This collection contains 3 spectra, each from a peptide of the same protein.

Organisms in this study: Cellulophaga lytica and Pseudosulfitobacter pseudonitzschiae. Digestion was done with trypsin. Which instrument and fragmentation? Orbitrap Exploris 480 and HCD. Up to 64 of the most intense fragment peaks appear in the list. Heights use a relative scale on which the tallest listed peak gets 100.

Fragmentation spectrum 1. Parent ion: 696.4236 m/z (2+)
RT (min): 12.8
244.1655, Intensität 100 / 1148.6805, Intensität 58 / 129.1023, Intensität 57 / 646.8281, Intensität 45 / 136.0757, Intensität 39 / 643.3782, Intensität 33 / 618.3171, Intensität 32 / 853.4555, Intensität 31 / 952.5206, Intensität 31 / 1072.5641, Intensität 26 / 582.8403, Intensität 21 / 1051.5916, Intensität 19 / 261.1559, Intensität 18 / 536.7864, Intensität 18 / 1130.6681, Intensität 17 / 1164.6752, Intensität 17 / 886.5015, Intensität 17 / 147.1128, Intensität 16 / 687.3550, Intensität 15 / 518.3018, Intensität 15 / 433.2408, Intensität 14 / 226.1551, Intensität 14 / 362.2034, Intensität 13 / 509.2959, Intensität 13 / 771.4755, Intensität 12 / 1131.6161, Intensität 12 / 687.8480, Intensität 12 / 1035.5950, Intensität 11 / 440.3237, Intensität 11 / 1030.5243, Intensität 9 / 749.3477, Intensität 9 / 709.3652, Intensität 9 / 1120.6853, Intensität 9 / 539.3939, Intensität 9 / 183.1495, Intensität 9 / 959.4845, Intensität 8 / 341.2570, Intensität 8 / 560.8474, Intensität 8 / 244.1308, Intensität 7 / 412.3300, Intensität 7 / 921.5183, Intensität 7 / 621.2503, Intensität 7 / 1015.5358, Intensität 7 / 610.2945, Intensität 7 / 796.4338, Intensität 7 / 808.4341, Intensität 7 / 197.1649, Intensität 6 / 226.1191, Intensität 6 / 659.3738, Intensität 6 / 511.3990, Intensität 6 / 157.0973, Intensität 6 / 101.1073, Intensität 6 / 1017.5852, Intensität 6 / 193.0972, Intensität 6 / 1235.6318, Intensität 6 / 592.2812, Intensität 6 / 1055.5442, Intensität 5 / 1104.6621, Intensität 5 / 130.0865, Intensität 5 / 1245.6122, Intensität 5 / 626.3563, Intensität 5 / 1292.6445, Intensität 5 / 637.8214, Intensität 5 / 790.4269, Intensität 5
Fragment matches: y2 = 244.17 | b11 = 1148.68 | y1-H2O = 129.10 | y8 = 853.46 | y9 = 952.52 | y11^2+ = 582.84 | y10 = 1051.59 | b11-H2O = 1130.67 | y11 = 1164.68 | y1 = 147.11 | b10^2+ = 518.30 | y2-H2O = 226.16 | b10-H2O^2+ = 509.30 | b10 = 1035.60 | b4 = 440.32 | a11 = 1120.69 | b5 = 539.39 | b3 = 341.26 | a4 = 412.33 | y7 = 796.43 | y6 = 659.37 | a5 = 511.40 | int. VG = 157.10 | a1 = 101.11 | b10-H2O = 1017.59 | y1-NH3 = 130.09
Candidate peptides:
1) KVLVVGHSNTIPK, probability 0.99

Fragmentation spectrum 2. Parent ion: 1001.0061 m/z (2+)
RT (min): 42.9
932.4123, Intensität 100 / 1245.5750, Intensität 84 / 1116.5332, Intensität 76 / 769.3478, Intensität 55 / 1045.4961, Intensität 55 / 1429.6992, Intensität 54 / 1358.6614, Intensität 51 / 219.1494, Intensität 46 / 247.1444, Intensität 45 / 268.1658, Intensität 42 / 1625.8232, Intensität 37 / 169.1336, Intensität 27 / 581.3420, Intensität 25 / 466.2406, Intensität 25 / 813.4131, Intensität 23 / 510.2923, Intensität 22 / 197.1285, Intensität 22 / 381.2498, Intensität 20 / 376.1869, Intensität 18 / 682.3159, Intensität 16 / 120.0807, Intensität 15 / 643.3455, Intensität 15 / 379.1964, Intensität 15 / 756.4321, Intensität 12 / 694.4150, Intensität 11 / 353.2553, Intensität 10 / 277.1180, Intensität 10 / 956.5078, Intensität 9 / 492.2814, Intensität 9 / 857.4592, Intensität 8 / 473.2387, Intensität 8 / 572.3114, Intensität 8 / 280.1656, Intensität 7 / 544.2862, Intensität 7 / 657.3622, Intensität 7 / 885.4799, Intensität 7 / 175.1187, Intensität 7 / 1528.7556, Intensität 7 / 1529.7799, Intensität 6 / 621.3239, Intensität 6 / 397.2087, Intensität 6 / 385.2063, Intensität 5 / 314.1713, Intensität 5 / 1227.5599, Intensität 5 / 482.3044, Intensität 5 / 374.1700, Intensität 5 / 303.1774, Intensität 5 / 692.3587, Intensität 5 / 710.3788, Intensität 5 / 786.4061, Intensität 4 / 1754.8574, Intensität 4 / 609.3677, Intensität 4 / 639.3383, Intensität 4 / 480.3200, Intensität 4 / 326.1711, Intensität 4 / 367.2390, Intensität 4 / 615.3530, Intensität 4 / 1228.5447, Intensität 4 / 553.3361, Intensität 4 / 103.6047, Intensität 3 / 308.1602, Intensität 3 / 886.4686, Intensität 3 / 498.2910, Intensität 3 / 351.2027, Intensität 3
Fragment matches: y7 = 932.41 | y10 = 1245.58 | y9 = 1116.53 | y6 = 769.35 | y8 = 1045.50 | y12 = 1429.70 | y11 = 1358.66 | a2 = 219.15 | b2 = 247.14 | int. PVA = 268.17 | y14 = 1625.82 | int. PV-CO = 169.13 | y3 = 466.24 | y14^2+ = 813.41 | int. PVALE = 510.29 | int. PV = 197.13 | int. PVAL = 381.25 | b3 = 376.19 | y5 = 682.32 | imm F = 120.08 | b6 = 643.35 | b7 = 756.43 | int. FE = 277.12 | b9 = 956.51 | b4 = 473.24 | b5 = 572.31 | b8 = 885.48 | y1 = 175.12 | y13 = 1528.76 | int. EPVA = 397.21 | int. ALEA = 385.21 | int. ALE = 314.17 | y10-H2O = 1227.56 | int. FEP = 374.17 | y2 = 303.18 | y15 = 1754.86 | int. EPV = 326.17 | a6 = 615.35 | y10-NH3 = 1228.54 | int. EPV-H2O = 308.16
Candidate peptides:
1) VFEPVALEAIYSTDYQR, probability 0.99

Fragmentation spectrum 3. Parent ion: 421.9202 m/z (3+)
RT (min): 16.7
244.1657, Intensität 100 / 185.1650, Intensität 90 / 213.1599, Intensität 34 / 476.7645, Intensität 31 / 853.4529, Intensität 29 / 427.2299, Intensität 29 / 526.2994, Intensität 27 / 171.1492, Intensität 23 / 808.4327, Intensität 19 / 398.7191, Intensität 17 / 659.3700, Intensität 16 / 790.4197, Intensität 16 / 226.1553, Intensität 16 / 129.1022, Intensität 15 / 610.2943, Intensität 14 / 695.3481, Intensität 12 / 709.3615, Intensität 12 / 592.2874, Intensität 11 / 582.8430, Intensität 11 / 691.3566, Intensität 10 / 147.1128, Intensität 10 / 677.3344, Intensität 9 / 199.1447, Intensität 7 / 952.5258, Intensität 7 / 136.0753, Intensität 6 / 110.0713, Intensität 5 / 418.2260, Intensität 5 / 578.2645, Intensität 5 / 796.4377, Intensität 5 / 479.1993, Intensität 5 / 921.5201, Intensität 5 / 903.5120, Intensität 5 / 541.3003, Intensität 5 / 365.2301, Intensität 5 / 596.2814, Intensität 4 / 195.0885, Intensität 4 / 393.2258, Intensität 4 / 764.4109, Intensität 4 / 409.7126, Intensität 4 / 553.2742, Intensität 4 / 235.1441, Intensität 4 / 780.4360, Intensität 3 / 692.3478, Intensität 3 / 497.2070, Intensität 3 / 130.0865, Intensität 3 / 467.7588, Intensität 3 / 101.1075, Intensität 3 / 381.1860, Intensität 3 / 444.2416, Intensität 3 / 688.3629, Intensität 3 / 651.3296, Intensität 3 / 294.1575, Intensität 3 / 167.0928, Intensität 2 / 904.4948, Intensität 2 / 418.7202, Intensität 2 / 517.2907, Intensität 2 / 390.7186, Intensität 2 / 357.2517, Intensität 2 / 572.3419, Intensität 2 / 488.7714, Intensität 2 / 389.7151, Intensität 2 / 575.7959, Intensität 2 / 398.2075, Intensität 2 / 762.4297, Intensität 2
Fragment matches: y2 = 244.17 | a2 = 185.17 | b2 = 213.16 | y9^2+ = 476.76 | y8 = 853.45 | y8^2+ = 427.23 | y10^2+ = 526.30 | int. VV-CO = 171.15 | y7^2+ = 398.72 | y6 = 659.37 | y2-H2O = 226.16 | y1-H2O = 129.10 | y11^2+ = 582.84 | y1 = 147.11 | int. VV = 199.14 | y9 = 952.53 | imm H = 110.07 | y8-H2O^2+ = 418.23 | y7 = 796.44 | int. GH = 195.09 | int. VVGH = 393.23 | y1-NH3 = 130.09 | y9-H2O^2+ = 467.76 | imm K = 101.11 | int. VGHS = 381.19 | int. VGH = 294.16 | int. GH-CO = 167.09 | y8-NH3^2+ = 418.72 | y10-H2O^2+ = 517.29 | y3 = 357.25 | y5 = 572.34 | y7-H2O^2+ = 389.72
Candidate peptides:
1) VLVVGHSNTIPK, probability 0.99

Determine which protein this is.
Phosphoglycerate mutase (Celly_2650, F0R9X2, Cellulophaga lytica).

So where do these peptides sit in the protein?
VFEPVALEAIYSTDYQR (72-88), KVLVVGHSNTIPK (125-137), VLVVGHSNTIPK (126-137).

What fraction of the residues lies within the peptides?
17%, that is 30 of 181 residues.